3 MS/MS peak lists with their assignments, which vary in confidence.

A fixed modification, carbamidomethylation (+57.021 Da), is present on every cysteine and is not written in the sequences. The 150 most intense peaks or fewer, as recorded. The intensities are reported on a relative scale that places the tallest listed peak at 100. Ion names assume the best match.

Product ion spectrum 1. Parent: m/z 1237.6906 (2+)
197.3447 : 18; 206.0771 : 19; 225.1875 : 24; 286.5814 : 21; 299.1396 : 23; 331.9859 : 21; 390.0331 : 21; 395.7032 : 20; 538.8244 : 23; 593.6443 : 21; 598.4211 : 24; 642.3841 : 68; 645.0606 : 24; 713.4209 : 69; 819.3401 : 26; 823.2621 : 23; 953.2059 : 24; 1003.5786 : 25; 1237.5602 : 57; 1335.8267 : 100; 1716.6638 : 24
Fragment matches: 642.3841 = y6; 713.4209 = y7 +A; 1335.8267 = y13; 299.1396 = a2
Proposed peptide: YYLTNQLQNPIISIVAPIIGDK selected as M+1
Reliability: possible

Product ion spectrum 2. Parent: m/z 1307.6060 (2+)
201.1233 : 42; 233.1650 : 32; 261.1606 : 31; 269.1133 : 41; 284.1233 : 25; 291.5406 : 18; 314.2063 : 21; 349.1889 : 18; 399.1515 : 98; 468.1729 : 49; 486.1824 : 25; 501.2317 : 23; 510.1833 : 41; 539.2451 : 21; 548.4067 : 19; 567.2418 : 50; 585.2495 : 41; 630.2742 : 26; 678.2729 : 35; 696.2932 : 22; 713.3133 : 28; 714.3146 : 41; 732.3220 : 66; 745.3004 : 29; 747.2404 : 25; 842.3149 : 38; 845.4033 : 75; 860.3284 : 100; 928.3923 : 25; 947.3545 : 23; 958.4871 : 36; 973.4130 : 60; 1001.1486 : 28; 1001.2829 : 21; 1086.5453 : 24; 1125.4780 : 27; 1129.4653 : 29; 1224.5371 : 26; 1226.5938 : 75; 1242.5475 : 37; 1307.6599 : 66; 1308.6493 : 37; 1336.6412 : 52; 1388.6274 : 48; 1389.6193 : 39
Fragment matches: 269.1133 = y2 +SY; 1226.5938 = y11; 201.1233 = b2 +IS; 501.2317 = b5 +DNA; 630.2742 = b6 +E; 745.3004 = b7 +D; 860.3284 = b8 +D; 973.4130 = b9 +I; 1388.6274 = b13; 1336.6412 = y12-H2O; 842.3149 = b8-H2O; 1242.5475 = b12-H2O; 284.1233 = internal-PDA; 314.2063 = internal-ILS; 399.1515 = internal-PDAD; 486.1824 = internal-PDADS; 585.2495 = internal-PDADSV; 1389.6193 = b13 M+1
Proposed peptide: ISDNAEDDISTVQPDADSVFILSY
Reliability: probable
Error: +0.2 ppm

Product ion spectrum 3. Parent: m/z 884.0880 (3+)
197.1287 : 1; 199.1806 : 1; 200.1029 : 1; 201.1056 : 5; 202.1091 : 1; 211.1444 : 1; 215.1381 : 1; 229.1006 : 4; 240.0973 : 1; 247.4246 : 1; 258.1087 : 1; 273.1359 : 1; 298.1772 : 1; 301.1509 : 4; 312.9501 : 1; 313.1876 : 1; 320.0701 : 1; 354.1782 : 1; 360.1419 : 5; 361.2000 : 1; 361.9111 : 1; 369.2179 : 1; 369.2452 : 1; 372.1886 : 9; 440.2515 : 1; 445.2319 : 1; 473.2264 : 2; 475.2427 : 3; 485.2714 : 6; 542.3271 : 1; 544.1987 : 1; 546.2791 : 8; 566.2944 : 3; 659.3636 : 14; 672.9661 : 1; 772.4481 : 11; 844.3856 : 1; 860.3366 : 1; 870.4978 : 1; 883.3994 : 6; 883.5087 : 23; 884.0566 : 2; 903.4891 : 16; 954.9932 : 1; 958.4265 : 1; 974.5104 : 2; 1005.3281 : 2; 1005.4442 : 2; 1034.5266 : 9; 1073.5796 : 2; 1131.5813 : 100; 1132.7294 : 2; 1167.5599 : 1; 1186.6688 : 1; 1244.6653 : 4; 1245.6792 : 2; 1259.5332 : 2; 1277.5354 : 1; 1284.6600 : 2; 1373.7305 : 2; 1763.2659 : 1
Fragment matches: no ion series assigned
Proposed peptide: no confident match

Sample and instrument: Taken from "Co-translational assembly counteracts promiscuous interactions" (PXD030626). The sample analysed here came from Saccharomyces cerevisiae. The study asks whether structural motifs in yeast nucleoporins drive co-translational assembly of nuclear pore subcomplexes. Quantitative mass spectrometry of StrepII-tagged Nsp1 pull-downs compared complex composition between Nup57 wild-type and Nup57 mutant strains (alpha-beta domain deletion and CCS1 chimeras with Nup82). The proteins underwent trypsin digestion. Acquired on Orbitrap Fusion Lumos. Fragment m/z values are singly charged equivalents where a charge could be assigned, and as recorded otherwise.